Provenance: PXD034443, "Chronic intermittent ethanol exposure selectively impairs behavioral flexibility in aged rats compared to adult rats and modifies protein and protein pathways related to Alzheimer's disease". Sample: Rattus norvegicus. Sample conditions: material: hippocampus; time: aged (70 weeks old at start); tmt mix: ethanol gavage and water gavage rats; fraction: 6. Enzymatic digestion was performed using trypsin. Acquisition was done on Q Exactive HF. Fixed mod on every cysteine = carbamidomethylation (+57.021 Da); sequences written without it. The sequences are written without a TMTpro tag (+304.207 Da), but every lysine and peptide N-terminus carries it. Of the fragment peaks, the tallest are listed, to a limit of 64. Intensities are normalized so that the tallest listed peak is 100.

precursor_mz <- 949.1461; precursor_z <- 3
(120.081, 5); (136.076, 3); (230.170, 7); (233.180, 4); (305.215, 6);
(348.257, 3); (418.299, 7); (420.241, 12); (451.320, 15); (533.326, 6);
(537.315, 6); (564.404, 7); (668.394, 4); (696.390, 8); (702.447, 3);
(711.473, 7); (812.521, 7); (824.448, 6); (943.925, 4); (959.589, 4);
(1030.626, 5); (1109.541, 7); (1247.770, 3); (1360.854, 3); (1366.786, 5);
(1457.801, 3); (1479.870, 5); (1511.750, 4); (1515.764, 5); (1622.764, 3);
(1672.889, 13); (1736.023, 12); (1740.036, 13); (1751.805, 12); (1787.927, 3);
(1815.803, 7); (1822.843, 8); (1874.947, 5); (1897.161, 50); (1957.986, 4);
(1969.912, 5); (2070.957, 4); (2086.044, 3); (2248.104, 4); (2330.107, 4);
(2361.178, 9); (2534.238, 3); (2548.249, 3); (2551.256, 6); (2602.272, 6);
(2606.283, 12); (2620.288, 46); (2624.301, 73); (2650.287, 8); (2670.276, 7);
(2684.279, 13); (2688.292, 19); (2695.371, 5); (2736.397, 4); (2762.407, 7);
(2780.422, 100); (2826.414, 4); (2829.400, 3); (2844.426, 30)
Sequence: unassigned